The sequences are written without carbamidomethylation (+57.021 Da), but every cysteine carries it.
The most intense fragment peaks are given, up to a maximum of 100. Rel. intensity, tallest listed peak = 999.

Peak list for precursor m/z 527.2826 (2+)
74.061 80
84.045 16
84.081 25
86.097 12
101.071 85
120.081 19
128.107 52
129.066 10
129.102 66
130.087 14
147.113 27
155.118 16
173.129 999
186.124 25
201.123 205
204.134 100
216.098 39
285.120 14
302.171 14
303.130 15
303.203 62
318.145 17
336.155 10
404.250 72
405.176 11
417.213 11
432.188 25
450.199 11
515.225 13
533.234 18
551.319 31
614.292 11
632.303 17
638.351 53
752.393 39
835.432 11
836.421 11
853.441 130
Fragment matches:
74.06	a1
84.08	imm K-NH3
120.08	imm F
129.10	y1-H2O
130.09	y1-NH3
147.11	y1
173.13	a2
186.12	y2-H2O
201.12	b2
204.13	y2
216.10	int TN
285.12	int TNS-H2O
302.17	b3
303.13	int TNS
303.20	y3
318.15	int SFT-H2O
336.16	int SFT
404.25	y4
450.20	int TNSF
551.32	y5
632.30	b6-H2O
638.35	y6
752.39	y7
835.43	y8-H2O
836.42	y8-NH3
853.44	y8
Assignment: TVTNSFTVGK
Assignment confidence: 0.99
Runners-up: none
PTMs: none
Molecular formula: C46H76N12O16
Calculated monoisotopic mass: 1052.5502 Da
Error: +0.4 ppm
Explained intensity: 88%
Backbone bonds with an ion: 8 of 9

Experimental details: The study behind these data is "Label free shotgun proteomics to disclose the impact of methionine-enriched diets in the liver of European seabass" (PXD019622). This one is from Dicentrarchus labrax. Experimental condition: material: liver; time: 85 days of feeding. Proteins were proteolysed with trypsin. MS/MS acquired on Q Exactive.